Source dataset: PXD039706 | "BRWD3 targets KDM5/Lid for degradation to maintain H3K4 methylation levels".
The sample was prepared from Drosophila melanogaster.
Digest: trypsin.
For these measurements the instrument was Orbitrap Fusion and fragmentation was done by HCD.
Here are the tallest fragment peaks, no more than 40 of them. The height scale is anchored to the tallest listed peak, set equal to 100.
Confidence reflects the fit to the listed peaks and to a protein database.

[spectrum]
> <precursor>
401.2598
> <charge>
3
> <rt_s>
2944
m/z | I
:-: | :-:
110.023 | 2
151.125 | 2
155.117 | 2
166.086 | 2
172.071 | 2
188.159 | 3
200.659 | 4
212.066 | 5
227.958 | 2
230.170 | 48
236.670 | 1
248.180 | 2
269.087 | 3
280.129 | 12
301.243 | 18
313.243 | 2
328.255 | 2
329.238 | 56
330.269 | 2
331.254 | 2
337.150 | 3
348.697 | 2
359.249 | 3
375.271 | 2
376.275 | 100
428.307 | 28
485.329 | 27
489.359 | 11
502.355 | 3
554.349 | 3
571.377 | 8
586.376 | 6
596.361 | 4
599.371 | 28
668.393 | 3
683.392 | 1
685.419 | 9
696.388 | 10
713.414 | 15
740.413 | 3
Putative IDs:
- [TMT6plex]-VVGNNLK[TMT6plex], 0.99
Mass error: -1.7 ppm
Share of listed intensity explained: 84%
Bond coverage: 6 of 6
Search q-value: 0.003
Order not shown by the fragments: none
Interpreted peaks:
internal-GN 172.07
cleaved tag 230.17
y2-NH3++ 236.67
a1 301.24
b1 329.24
y1-NH3 359.25
y1 376.28
b2 428.31
b3 485.33
y2 489.36
a4 571.38
y3-NH3 586.38
b4 599.37
a5 685.42
b5-NH3 696.39
b5 713.41